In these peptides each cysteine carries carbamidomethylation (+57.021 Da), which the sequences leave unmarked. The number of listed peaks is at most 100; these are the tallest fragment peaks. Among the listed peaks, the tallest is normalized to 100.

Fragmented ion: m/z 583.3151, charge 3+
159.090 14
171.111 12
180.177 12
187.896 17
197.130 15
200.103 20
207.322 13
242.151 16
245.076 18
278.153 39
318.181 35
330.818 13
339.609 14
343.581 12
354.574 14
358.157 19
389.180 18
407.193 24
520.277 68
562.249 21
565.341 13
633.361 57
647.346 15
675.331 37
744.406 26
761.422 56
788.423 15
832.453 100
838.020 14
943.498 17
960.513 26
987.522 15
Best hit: IGFIDELQAQILEMK [0.99]
Modifications: none; Elemental formula: C79H130N18O24S; Monoisotopic mass: 1746.9226 Da; Mass error: +0.5 ppm; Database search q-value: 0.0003; Precursor neutral mass: 1746.923 Da; Order not shown by the fragments: I1-G2, I4-E6, M14-K15
Labelled peaks:
171.111,b_2
200.103,internal-QA
242.151,internal-LQ
245.076,internal-DE
278.153,y_2
318.181,b_3
358.157,internal-IDE
389.180,y_3-H2O
407.193,y_3
520.277,y_4
633.361,y_5
675.331,b_6
744.406,y_6-NH3
761.422,y_6
788.423,b_7
832.453,y_7
943.498,y_8-NH3
960.513,y_8
987.522,b_9

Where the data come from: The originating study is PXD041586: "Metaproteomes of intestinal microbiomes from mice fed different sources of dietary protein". Experimental condition: strain: C57BL/6J; material: feces; treatment: 20% casein protein diet. The digestion used trypsin. Instrument: Q Exactive HF (fragmentation by HCD).